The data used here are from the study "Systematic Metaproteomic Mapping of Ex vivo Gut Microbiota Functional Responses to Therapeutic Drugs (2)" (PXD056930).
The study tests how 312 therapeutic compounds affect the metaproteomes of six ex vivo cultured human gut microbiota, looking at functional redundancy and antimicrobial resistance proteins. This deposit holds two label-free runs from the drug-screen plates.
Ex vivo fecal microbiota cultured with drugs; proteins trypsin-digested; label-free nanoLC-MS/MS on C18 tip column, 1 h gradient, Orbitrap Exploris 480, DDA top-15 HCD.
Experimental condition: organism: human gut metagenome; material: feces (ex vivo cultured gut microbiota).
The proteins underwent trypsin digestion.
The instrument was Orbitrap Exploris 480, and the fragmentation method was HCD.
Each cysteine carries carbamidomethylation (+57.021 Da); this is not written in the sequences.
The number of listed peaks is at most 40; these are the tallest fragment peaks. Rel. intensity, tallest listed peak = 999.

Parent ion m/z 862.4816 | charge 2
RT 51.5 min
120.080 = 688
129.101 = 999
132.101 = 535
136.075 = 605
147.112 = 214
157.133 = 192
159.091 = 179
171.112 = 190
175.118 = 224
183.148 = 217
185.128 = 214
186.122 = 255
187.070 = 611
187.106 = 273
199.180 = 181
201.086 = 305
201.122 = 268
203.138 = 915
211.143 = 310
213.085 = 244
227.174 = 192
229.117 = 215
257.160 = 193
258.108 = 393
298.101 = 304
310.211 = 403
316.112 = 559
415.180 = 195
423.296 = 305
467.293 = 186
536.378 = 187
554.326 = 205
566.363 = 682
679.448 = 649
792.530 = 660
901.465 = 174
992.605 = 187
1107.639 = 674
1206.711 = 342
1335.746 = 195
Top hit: AGKPLVIIAEDVEGEAL
Confidence in the match: 99%
Alternative assignments: none
Chemical formula: C77H130N18O26 | Share of listed intensity explained: 55% | Bond coverage: 11 of 16 | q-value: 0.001 | Peptide ends: one end was not made by the enzyme | Residues whose order the peaks leave open: A1-K3, P4-L5, A9-E10, G14-E15
Marked peaks:
  132.101 y(1)+
  185.128 y(2)-H2O+
  203.138 y(2)+
  257.160 b(3)+
  258.108 internal GEA
  298.101 internal AED-H2O
  310.211 internal PLV
  316.112 internal AED
  415.180 internal AEDV
  423.296 internal PLVI
  467.293 b(5)+
  536.378 internal PLVII
  554.326 b(11)++
  566.363 b(6)+
  679.448 b(7)+
  792.530 b(8)+
  992.605 b(10)+
  1107.639 b(11)+
  1206.711 b(12)+
  1335.746 b(13)+